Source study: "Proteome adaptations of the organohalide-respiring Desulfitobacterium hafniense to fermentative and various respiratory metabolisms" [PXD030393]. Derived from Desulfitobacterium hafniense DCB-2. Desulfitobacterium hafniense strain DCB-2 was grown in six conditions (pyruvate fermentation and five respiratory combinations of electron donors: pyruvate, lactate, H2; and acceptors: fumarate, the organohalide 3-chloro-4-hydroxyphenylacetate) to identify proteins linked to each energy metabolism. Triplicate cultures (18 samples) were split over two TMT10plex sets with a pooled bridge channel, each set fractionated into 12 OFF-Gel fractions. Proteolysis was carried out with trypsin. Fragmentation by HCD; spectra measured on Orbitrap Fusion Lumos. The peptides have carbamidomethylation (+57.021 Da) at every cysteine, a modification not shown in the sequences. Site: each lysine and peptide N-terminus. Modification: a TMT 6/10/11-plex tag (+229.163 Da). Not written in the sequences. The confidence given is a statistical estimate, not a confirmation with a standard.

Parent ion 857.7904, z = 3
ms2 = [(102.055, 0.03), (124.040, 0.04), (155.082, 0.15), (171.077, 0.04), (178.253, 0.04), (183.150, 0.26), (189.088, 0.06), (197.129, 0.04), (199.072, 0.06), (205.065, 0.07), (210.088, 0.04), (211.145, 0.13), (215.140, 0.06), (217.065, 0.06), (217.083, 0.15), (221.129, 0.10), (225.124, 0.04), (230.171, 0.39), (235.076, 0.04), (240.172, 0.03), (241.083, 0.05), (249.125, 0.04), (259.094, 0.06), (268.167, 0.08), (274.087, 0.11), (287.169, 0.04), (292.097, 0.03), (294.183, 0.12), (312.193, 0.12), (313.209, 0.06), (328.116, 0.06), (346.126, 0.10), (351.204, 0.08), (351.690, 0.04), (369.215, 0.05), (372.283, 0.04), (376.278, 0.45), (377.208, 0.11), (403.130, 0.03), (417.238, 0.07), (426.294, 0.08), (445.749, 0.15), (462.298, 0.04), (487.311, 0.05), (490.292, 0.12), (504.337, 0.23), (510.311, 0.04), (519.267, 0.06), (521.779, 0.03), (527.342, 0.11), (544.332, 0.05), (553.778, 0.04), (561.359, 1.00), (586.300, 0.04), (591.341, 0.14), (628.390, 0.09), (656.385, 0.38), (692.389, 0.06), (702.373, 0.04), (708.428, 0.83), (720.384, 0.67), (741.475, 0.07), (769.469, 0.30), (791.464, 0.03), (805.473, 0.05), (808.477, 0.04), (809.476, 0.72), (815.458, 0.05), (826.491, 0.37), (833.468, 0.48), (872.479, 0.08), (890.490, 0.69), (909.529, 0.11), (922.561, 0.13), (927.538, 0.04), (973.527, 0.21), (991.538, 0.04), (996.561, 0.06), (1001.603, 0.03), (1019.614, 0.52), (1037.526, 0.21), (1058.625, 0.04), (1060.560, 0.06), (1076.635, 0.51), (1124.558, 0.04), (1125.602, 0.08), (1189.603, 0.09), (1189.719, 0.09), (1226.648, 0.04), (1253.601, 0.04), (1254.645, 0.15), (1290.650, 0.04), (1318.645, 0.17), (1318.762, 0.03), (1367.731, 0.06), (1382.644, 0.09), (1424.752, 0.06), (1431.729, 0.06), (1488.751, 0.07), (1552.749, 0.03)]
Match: M(ox)ITELGM(ox)SEELGPLTFGQK (99%)
PTMs: oxidation on M1 and oxidation on M7
Theoretical neutral mass: 2570.3378 Da
Explained intensity: 87%
Backbone bonds with an ion: 18 of 18
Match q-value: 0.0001
Protein's organism: Desulfitobacterium hafniense
Neutral mass: 2570.349 Da
Order not shown by the fragments: none
Peak identities: 561.36 -> y3, 708.43 -> y4, 809.48 -> y5, 890.49 -> b6, 720.38 -> b4, 1019.61 -> y7, 1076.64 -> y8, 833.47 -> b5, 376.28 -> y1, 230.17 -> intact tag, 656.39 -> b4-CH4SO, 826.49 -> b6-CH4SO, 769.47 -> b5-CH4SO, 183.15 -> PL-CO internal, 504.34 -> y2, 1037.53 -> b7, 973.53 -> b7-CH4SO, 1318.65 -> b10-CH4SO, 155.08 -> GP internal, 217.08 -> SE internal, 591.34 -> b3, 211.15 -> PL internal, 922.56 -> y6, 490.29 -> b2, 294.18 -> PLT-H2O internal, 312.19 -> PLT internal, 377.21 -> b1, 527.34 -> b3-CH4SO, 274.09 -> GM(ox)S-H2O internal, 346.13 -> SEE internal, 221.13 -> TF-CO internal, 1189.72 -> y9, 1382.64 -> b10, 1189.60 -> b9-CH4SO, 872.48 -> b6-H2O, 426.29 -> b2-CH4SO, 268.17 -> LGP internal, 1488.75 -> b12-CH4SO, 205.07 -> GM(ox) internal, 692.39 -> a4, 328.12 -> SEE-H2O internal, 259.09 -> EE internal, 215.14 -> IT internal, 199.07 -> SE-H2O internal, 1060.56 -> b8-CH4SO, 189.09 -> SE-CO internal, 217.07 -> M(ox)S-H2O internal, 1431.73 -> b11-CH4SO, 369.22 -> GPLT internal, 241.08 -> EE-H2O internal, 805.47 -> a5, 487.31 -> y2-NH3, 544.33 -> y3-NH3, 815.46 -> b5-H2O, 702.37 -> b4-H2O, 235.08 -> M(ox)S internal, 1058.63 -> y8-H2O, 1124.56 -> b8, 197.13 -> IT-H2O internal, 510.31 -> y7(2+), 249.13 -> TF internal, 1253.60 -> b9, 462.30 -> a2, 791.46 -> y5-H2O, 1552.75 -> b12, 1001.60 -> y7-H2O, 292.10 -> GM(ox)S internal, 102.06 -> imm(E), 1318.76 -> y10